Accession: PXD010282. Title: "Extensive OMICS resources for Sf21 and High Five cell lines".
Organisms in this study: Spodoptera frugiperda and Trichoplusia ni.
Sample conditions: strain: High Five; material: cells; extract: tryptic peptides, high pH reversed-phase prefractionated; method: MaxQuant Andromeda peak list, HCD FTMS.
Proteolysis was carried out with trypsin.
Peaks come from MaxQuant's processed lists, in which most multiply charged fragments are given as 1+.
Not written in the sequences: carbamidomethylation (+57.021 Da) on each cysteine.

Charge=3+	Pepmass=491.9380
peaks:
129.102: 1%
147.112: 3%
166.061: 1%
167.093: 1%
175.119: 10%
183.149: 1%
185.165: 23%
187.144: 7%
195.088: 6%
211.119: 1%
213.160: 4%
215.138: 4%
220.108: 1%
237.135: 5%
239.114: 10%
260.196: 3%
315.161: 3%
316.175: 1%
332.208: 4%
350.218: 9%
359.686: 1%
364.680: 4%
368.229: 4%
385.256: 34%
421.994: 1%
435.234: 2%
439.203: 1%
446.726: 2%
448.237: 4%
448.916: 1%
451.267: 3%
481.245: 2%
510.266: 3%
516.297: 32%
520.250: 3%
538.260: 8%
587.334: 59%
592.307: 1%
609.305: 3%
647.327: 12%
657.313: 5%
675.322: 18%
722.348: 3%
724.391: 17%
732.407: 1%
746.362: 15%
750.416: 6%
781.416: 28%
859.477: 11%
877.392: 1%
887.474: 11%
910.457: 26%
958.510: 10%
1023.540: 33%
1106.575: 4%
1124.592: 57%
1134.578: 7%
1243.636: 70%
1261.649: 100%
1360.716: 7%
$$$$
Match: LVHTLEGHAMPIR
P(correct): 99%
Calculated monoisotopic mass: 1472.7922 Da | Backbone bonds with an ion: 11 of 12 | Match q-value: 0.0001 | Precursor neutral mass: 1472.792 Da | Order not shown by the fragments: P11-I12
Fragment ions: 175.119 [y1+]; 385.256 [y3+]; 516.297 [y4+]; 587.334 [y5+]; 724.391 [y6+]; 781.416 [y7+]; 910.457 [y8+]; 1023.540 [y9+]; 1124.592 [y10+]; 1261.649 [y11+]; 1360.716 [y12+]; 213.160 [b2+]; 350.218 [b3+]; 451.267 [b4+]; 750.416 [b7+]; 887.474 [b8+]; 958.510 [b9+]; 368.229 [y3-NH3+]; 446.726 [y8-H2O++]; 1106.575 [y10-H2O+]; 1243.636 [y11-H2O+]; 332.208 [b3-H2O+]; 732.407 [b7-H2O+]; 435.234 [b8-H2O++]; 185.165 [a2+]; 859.477 [a8+]; 167.093 [int. GH-CO]; 187.144 [int. TL-CO]; 195.088 [int. GH]; 211.119 [int. HT-CO]; 215.138 [int. TL]; 237.135 [int. VH]; 239.114 [int. HT]